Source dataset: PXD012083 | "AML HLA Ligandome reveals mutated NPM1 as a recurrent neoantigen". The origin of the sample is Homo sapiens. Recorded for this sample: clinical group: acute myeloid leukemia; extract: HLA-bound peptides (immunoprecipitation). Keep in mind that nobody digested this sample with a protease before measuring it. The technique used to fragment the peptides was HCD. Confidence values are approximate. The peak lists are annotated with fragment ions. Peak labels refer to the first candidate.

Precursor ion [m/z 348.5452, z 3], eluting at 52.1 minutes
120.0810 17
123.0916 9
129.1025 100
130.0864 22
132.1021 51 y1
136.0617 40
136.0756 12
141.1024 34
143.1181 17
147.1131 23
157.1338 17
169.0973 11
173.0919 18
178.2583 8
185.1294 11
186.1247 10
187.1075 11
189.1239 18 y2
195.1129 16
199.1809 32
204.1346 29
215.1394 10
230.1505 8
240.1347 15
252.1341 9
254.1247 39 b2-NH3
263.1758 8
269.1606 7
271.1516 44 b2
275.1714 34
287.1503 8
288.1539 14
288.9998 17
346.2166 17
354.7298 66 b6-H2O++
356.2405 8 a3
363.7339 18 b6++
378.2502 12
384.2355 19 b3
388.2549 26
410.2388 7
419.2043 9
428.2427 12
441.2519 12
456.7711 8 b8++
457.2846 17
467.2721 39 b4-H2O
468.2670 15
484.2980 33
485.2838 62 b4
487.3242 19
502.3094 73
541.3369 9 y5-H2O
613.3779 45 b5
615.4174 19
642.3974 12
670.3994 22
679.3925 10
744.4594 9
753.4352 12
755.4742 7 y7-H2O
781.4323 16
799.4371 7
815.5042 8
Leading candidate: NRLTKIEGL
Assignment confidence: very high, 99%
Chemical formula: C45H82N14O14; Error: +0.3 ppm; Bonds covered: 7 of 8; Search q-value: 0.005; Protein: Protein phosphatase 1 regulatory subunit 7 (PPP1R7, Q15435); Observed mass: 1042.614 Da; Order not shown by the fragments: N1-R2
Apparently also in the isolation window: LLAEKVLAGK (3+, m/z 347.89): y1 147.1131, y2 204.1346, y3 275.1714, y4 388.2549, y5 487.3242, y6 615.4174, y7 744.4594, y8 815.5042